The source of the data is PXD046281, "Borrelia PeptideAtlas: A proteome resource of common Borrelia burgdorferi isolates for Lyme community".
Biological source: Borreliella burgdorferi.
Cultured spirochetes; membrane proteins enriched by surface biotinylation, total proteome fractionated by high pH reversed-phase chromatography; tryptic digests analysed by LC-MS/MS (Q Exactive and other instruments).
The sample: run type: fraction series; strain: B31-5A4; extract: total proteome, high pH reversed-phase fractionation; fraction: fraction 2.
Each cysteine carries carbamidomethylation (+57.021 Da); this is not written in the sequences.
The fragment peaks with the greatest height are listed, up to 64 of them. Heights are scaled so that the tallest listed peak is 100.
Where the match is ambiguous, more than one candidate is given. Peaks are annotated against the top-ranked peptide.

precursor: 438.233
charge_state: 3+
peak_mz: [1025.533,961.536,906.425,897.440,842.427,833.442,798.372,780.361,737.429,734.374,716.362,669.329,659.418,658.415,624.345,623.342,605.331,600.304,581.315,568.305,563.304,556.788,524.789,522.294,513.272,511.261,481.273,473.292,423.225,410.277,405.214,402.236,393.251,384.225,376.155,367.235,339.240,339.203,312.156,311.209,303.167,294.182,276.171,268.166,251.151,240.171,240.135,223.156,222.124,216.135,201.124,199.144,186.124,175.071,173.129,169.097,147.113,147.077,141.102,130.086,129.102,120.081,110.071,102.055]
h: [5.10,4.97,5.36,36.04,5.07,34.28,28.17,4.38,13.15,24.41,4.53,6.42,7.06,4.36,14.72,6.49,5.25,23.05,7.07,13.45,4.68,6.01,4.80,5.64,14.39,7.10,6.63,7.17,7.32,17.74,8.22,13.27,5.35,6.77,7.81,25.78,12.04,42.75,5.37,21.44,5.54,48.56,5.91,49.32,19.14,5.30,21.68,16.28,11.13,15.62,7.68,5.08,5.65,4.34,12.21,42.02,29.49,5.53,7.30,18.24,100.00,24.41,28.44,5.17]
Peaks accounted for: 147.113 y1+ +K, 294.182 y2+ +F, 423.225 y3+ +E, 522.294 y4+ +V, 669.329 y5+ +M(ox), 798.372 y6+ +E, 897.440 y7+ +V, 1025.533 y8+ +K, 513.272 y8++, 556.788 y9++ +S, 600.304 y10++ +S, 201.124 b2+ +IS, 129.102 y1-H2O+, 130.086 y1-NH3+, 276.171 y2-H2O+, 405.214 y3-H2O+, 605.331 y5-CH4SO+, 734.374 y6-CH4SO+, 780.361 y6-H2O+, 833.442 y7-CH4SO+, 961.536 y8-CH4SO+, 481.273 y8-CH4SO++, 524.789 y9-CH4SO++, 568.305 y10-CH4SO++, 173.129 a2+, 303.167 int(SSK), 376.155 int(VEM(ox)), 402.236 int(SSKV), 102.055 immonium E, 120.081 immonium F
Shortlist:
- ISSKVEM(ox)VEFK (confidence 0.99)
Monoisotopic mass: 1311.6744 Da
Explained intensity: 53%
Observed mass: 1311.677 Da
Order not shown by the fragments: none